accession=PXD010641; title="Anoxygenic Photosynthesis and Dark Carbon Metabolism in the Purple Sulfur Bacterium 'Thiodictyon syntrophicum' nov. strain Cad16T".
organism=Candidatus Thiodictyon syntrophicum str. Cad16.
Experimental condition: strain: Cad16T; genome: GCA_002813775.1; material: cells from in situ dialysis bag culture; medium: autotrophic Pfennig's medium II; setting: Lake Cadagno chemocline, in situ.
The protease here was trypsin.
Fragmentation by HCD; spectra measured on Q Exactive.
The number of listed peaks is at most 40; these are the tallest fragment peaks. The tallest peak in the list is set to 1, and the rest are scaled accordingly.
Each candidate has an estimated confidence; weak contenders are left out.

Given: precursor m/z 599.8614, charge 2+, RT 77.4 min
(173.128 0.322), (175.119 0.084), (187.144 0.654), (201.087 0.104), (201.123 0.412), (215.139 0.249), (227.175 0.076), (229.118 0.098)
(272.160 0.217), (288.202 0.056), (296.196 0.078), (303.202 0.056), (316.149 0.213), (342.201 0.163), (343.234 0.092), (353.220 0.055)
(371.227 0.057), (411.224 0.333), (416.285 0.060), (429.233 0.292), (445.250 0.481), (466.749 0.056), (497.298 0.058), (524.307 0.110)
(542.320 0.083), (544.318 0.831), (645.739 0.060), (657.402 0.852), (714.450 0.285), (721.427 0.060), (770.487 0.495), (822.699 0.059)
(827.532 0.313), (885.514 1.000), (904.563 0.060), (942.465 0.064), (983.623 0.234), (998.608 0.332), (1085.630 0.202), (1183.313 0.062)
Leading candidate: LSIDLLVAQAR
ID confidence: 0.99
Theoretical neutral mass: 1197.7081 Da
Annotated peaks:
173.13  a2
175.12  y1
201.12  b2
227.18  LL internal
229.12  ID internal
296.20  b3-18
316.15  SID internal
342.20  IDL internal
411.22  b4-18
429.23  b4
445.25  y4
524.31  b5-18
542.32  b5
544.32  y5
657.40  y6
770.49  y7
885.51  y8
998.61  y9
1085.63  y10
Another precursor seems to contribute: TLGVIGLGAIGVK, charge 2, m/z 599.38; its peaks: b2 215.14, b3 272.16, y3 303.20, b4 371.23, y4 416.29, y8 714.45, y9 827.53, y11 983.62